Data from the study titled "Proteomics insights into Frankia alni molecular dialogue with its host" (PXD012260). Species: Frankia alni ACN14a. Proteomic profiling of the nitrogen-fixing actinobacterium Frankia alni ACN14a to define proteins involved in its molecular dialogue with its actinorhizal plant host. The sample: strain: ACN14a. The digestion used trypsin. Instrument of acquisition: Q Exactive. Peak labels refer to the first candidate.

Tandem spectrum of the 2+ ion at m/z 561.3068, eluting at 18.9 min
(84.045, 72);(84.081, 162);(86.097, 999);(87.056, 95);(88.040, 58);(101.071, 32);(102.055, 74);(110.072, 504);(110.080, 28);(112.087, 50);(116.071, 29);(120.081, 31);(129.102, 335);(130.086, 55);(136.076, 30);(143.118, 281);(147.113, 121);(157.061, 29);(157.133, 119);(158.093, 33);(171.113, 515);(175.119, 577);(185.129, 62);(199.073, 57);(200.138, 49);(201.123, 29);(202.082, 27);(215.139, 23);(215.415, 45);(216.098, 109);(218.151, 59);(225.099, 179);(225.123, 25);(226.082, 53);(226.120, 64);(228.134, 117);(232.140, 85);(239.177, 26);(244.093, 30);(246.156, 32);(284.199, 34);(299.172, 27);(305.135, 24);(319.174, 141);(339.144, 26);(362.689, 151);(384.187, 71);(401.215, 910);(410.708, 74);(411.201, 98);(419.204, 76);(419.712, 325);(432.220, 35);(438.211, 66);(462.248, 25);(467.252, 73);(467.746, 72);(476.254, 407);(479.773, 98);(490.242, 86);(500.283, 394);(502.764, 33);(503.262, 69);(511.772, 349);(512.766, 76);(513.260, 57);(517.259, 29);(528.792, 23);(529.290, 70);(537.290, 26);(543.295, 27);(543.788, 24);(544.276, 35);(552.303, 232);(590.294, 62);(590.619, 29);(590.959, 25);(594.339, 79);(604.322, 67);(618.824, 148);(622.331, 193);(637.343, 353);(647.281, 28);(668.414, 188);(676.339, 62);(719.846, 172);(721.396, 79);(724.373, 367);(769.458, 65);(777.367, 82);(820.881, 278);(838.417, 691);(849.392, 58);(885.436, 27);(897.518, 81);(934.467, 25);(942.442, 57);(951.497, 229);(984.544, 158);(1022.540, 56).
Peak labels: y1 = 175.119 | y3 = 401.215 | y4 = 500.283 | y5 = 637.343 | y5++ = 319.174 | y6 = 724.373 | y6++ = 362.689 | y7 = 838.417 | y7++ = 419.712 | y8 = 951.497 | y8++ = 476.254 | y9 = 1022.540 | y9++ = 511.772 | b2 = 171.113 | b3 = 284.199 | b6 = 622.331 | b7 = 721.396 | y1-NH3 = 158.093 | y3-NH3 = 384.187 | y7-H2O++ = 410.708 | y7-NH3++ = 411.201 | y8-NH3 = 934.467 | y8-NH3++ = 467.746 | y9-H2O++ = 502.764 | y9-NH3++ = 503.262 | b6-H2O = 604.322 | a2 = 143.118 | a6 = 594.339 | precursor-H2O++ = 552.303 | internal AI-CO = 157.133 | internal AI = 185.129 | internal IN-CO = 200.138 | internal NS = 202.082 | internal SH = 225.099 | internal IN = 228.134 | internal AIN = 299.172 | internal NSH = 339.144 | internal NSHV = 438.211 | E-H2O immonium = 84.045 | L/I immonium = 86.097 | N immonium = 87.056 | E immonium = 102.055 | H immonium = 110.072 | R-NH3 immonium = 112.087
Best match: VAINSHVPER [0.99]
Mods: none
Calculated monoisotopic mass: 1120.5989 Da
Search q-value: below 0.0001
Source protein: Uncharacterized protein (FRAAL2500, Q0RMU9)
Location: 11-20
Organism: Frankia alni
Stretches of unproven order: P8-E9